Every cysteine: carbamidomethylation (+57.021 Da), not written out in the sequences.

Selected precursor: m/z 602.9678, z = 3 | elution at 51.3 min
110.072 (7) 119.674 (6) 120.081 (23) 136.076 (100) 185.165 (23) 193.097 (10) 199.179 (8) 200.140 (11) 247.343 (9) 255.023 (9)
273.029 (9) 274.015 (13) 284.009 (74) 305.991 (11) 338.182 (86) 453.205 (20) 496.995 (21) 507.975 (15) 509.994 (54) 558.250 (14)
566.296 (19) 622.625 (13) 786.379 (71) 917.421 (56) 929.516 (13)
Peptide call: LVGLQNTYMGYLDYR via the M+1 peak (0.55) / LVGLQN[+0.9840]TYMGYLDYR (0.20) / LVGLQ[+0.9840]NTYMGYLDYR (0.10)
From protein: Glycosyltransferase 8 domain-containing protein 2 (GLT8D2, Q9H1C3)
Position in protein: 196-210
Species: Homo sapiens
Precursor neutral mass: 1805.882 Da (M+1 peak)
Fragment assignments, taking the likeliest candidate: 338.182 [y2 +YR] | 453.205 [y3 +D] | 566.296 [y4 +L] | 786.379 [y6 +GY] | 917.421 [y7 +M] | 185.165 [a2] | 136.076 [Y immonium]

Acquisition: Sample from Homo sapiens. Digestion: trypsin. Note that fragmentation was by HCD.